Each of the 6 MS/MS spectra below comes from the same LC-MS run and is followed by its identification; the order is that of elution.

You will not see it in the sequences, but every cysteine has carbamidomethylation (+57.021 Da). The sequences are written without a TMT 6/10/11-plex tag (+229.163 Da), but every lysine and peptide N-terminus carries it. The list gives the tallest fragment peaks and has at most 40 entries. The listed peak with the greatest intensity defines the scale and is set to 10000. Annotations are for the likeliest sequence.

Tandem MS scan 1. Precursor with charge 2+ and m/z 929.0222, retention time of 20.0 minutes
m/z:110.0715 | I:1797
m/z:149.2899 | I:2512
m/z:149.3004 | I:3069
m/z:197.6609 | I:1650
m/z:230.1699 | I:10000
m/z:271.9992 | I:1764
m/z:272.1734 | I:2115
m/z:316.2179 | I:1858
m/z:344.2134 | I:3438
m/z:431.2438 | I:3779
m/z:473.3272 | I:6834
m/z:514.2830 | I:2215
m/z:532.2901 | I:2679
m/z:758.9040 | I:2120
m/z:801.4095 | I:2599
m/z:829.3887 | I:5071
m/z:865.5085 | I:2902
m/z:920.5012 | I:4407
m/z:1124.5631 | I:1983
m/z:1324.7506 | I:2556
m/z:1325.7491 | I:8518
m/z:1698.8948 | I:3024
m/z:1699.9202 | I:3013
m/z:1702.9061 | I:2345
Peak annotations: {"230.1699": "whole tag", "1325.7491": "y(11) iso1", "431.2438": "b(2)", "344.2134": "b(1)", "532.2901": "b(3)", "1324.7506": "y(11)", "514.2830": "b(3)-H2O", "272.1734": "y(2)", "316.2179": "a(1)"}
Rank 1: NSTPASGSAPQKPR with an M+1 precursor (high, 85%)

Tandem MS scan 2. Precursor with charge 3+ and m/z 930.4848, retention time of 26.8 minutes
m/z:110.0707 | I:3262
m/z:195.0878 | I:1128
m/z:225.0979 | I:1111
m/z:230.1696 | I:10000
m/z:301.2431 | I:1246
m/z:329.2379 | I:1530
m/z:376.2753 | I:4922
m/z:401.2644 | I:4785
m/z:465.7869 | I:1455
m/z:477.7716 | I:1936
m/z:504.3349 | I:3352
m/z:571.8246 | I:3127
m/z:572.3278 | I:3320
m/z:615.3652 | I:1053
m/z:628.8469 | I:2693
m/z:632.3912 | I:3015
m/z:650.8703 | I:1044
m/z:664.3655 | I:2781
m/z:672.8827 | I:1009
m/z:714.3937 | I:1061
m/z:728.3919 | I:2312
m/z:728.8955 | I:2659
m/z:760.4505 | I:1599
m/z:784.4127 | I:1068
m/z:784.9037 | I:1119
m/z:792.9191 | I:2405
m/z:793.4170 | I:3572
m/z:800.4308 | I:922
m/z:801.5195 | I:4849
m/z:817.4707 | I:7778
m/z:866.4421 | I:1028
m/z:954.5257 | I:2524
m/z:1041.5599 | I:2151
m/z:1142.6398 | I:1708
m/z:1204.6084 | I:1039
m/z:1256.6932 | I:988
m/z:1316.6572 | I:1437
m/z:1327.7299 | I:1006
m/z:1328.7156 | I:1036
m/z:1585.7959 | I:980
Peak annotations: {"230.1696": "whole tag", "817.4707": "y(5)", "376.2753": "y(1)", "801.5195": "b(3)", "401.2644": "b(3) 2+", "793.4170": "b(10) 2+ iso1", "504.3349": "y(2)", "572.3278": "b(6) 2+ iso1", "110.0707": "immonium H", "571.8246": "b(6) 2+", "632.3912": "y(3)", "664.3655": "b(8) 2+", "628.8469": "b(7) 2+", "728.8955": "b(9) 2+ iso1", "954.5257": "y(6)", "792.9191": "b(10) 2+", "728.3919": "b(9) 2+", "1041.5599": "y(7)", "477.7716": "y(6) 2+", "1142.6398": "b(6)", "760.4505": "y(4)", "329.2379": "b(1)", "465.7869": "b(4) 2+", "1316.6572": "y(9)-NH3", "301.2431": "a(1)", "195.0878": "HG internal", "225.0979": "SH internal", "784.4127": "b(10)-NH3 2+", "615.3652": "y(3)-NH3", "1204.6084": "y(8)", "1327.7299": "b(8)", "1256.6932": "b(7)"}
Rank 1: VKDEPDNAQEYSHGQQQK with an M+1 precursor (very high, 98%)

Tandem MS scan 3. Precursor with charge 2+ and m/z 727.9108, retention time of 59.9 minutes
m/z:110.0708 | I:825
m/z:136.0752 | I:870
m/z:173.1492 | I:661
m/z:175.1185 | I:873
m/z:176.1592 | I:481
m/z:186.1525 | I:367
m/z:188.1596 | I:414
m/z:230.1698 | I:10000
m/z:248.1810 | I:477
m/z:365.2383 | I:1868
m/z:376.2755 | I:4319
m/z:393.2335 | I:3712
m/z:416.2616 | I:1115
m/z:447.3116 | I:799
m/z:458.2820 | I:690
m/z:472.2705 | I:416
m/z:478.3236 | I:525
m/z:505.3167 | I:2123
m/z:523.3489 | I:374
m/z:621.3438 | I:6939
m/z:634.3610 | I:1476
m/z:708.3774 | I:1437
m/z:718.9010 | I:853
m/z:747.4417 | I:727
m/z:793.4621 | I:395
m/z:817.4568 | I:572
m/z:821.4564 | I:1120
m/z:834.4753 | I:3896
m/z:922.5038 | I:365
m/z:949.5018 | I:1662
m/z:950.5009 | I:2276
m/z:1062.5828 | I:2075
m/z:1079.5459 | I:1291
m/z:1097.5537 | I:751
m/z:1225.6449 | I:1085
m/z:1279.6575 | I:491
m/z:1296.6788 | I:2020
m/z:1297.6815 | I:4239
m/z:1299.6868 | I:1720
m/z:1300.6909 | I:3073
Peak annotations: {"230.1698": "whole tag", "621.3438": "b(3)", "376.2755": "y(1)", "834.4753": "y(5)", "393.2335": "b(1)", "950.5009": "b(6)", "505.3167": "y(2)", "1062.5828": "y(7)", "365.2383": "a(1)", "949.5018": "y(6)", "634.3610": "y(3)", "708.3774": "b(4)", "1079.5459": "b(7)", "821.4564": "b(5)", "136.0752": "immonium Y", "718.9010": "prec-H2O 2+", "747.4417": "y(4)", "817.4568": "y(5)-NH3", "478.3236": "a(2)", "793.4621": "a(5)", "922.5038": "a(6)"}
Rank 1: YLDSLEEK (very high, 99%)

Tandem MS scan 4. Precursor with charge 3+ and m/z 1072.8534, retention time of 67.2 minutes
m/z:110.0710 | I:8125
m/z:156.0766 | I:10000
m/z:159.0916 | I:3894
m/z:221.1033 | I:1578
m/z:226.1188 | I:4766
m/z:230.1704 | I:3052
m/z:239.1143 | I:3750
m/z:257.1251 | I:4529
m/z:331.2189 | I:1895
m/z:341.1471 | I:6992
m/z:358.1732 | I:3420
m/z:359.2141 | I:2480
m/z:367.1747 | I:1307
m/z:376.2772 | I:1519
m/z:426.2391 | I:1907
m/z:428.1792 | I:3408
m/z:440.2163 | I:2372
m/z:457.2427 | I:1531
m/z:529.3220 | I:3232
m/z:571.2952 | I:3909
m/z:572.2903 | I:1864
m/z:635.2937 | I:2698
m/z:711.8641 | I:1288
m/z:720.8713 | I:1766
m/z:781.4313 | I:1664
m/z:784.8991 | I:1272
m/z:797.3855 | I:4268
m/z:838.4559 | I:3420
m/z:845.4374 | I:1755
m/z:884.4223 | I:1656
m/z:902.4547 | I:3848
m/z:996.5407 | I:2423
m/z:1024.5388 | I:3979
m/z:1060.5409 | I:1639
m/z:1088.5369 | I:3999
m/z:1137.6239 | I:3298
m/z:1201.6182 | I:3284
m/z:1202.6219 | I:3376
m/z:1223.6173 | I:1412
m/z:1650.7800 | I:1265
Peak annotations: {"156.0766": "y(1)", "110.0710": "immonium H", "341.1471": "PNE internal", "226.1188": "QP internal", "257.1251": "y(2)", "797.3855": "y(7)", "1088.5369": "b(7)", "1024.5388": "b(7)-CH4SO", "571.2952": "b(3)-CH4SO", "159.0916": "immonium W", "902.4547": "b(6)", "239.1143": "y(2)-H2O", "358.1732": "y(3)", "838.4559": "b(6)-CH4SO", "428.1792": "PNES internal", "1202.6219": "b(8) iso1", "1137.6239": "b(8)-CH4SO", "1201.6182": "b(8)", "230.1704": "whole tag", "635.2937": "b(3)", "359.2141": "b(1)", "440.2163": "PQDV internal", "426.2391": "SPQL internal", "331.2189": "a(1)", "845.4374": "b(5)", "781.4313": "b(5)-CH4SO", "884.4223": "y(8)", "1060.5409": "a(7)", "457.2427": "y(4)", "367.1747": "HTQ internal"}
Rank 1: EM(+15.99)EPLGWIHTQPNESPQLSPQDVTTH (high, 90%)

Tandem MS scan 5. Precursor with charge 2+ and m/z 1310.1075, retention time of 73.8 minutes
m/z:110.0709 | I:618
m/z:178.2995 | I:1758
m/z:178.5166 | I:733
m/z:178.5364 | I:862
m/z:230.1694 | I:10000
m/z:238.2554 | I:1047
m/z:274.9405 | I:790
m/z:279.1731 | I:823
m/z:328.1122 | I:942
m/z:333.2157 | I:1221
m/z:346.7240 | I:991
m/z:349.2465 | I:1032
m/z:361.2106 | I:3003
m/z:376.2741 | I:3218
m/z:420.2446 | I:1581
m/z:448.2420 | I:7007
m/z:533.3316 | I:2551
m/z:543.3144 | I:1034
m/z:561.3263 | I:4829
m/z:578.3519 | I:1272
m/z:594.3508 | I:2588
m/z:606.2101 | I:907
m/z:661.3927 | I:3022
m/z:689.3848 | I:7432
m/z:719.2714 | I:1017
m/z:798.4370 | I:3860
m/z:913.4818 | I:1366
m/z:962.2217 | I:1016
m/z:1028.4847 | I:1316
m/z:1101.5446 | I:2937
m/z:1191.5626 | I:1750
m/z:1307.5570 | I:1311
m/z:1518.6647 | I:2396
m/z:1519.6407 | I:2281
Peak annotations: {"230.1694": "whole tag", "689.3848": "b(4)", "448.2420": "b(2)", "561.3263": "b(3)", "798.4370": "y(5)", "376.2741": "y(1)", "661.3927": "a(4)", "361.2106": "b(1)", "1101.5446": "b(8)", "594.3508": "y(3)", "533.3316": "a(3)", "1518.6647": "y(11)", "1191.5626": "y(8)", "420.2446": "a(2)", "1028.4847": "y(7)", "333.2157": "a(1)", "543.3144": "b(3)-H2O", "328.1122": "DPD internal"}
Rank 1: MSIQPAEDPDDYDDGFSMK (very high, 99%)

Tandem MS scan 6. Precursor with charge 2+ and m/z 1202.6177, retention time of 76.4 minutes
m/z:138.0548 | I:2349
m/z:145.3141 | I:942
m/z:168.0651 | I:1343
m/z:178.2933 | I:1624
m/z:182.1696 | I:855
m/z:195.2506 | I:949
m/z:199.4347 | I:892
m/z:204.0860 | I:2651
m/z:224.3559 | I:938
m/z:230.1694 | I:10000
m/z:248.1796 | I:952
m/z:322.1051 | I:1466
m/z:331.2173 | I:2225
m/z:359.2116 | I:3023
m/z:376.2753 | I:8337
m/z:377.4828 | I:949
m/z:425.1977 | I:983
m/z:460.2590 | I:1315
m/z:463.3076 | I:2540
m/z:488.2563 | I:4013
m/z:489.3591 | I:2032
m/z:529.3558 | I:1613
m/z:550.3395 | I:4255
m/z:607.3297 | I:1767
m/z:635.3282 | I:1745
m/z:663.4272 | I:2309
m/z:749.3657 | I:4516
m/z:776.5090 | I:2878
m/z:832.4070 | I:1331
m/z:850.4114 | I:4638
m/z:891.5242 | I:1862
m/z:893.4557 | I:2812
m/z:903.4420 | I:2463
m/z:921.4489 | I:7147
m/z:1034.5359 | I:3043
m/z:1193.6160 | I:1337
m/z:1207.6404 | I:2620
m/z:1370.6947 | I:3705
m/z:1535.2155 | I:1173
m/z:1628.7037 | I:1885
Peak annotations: {"230.1694": "whole tag", "376.2753": "y(1)", "921.4489": "b(6)", "850.4114": "b(5)", "749.3657": "b(4)", "550.3395": "y(3)", "488.2563": "b(2)", "1370.6947": "y(10)", "1034.5359": "b(7)", "359.2116": "b(1)", "776.5090": "y(5)", "893.4557": "a(6)", "1207.6404": "y(9)", "463.3076": "y(2)", "903.4420": "b(6)-H2O", "663.4272": "y(4)", "331.2173": "a(1)", "1628.7037": "b(12)", "891.5242": "y(6)", "607.3297": "a(3)", "635.3282": "b(3)", "1193.6160": "prec-H2O 2+", "832.4070": "b(5)-H2O", "460.2590": "a(2)"}
Rank 1: EEFNTAIYSNDDLLSSK (very high, 99%)

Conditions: Species listed for the study: Homo sapiens and Mus musculus. The study identifies ubiquitination substrates of the E3 ligase TRIM2 with ubiquitin-specific proximity labelling and TMT proteomics in transfected HEK293-T cells, maps TMEM106B ubiquitination sites and interactors, and profiles the full proteome of wild type versus TRIM2/TRIM3 double knockout mouse stem cell-derived neurons. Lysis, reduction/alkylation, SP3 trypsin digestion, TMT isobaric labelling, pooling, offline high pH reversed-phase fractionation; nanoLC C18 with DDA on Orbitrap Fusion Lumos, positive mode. Sample conditions: method: TMT isobaric labelling, high pH reversed-phase fractionation, nanoLC-MS/MS DDA; fraction: fraction 10. The enzyme used for digestion was trypsin. Fragmentation technique: HCD.